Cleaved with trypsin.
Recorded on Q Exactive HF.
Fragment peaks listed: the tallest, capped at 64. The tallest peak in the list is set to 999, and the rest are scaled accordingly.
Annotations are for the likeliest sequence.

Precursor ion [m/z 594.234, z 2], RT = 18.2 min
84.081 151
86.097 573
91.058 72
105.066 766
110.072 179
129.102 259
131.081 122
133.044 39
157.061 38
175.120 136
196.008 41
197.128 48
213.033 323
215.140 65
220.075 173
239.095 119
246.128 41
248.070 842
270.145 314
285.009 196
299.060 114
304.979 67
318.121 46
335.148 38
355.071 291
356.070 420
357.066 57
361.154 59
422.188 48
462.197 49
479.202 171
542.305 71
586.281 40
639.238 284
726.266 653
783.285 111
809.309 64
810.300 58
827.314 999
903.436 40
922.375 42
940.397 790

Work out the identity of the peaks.
827.31 = y7 | 248.07 = b2 | 940.40 = y8 | 726.27 = y6 | 86.10 = immonium L/I | 639.24 = y5 | 220.08 = a2 | 479.20 = y4 | 175.12 = y1 | 215.14 = int. LT | 809.31 = y7-H2O | 361.15 = b3 | 462.20 = b4 | 197.13 = int. LT-H2O | 318.12 = y2-NH3 | 133.04 = immonium C(cam) | 335.15 = y2

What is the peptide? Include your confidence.
SC[Carbamidomethyl]LTSC[Carbamidomethyl]GSC[Carbamidomethyl]R
P(correct): 0.99
Lower-ranked matches: none found

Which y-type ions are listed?
y1, y2, y4, y5, y6, y7 and y8.

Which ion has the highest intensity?
Ion: y7. m/z: 827.314. Corresponds to the last 7 residues (TSCGSCR), charge 1+.

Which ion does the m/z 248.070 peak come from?
The signal at m/z 248.070 is annotated b2: the first 2 residues (SC), charge 1+.

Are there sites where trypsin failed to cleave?
Count: 0.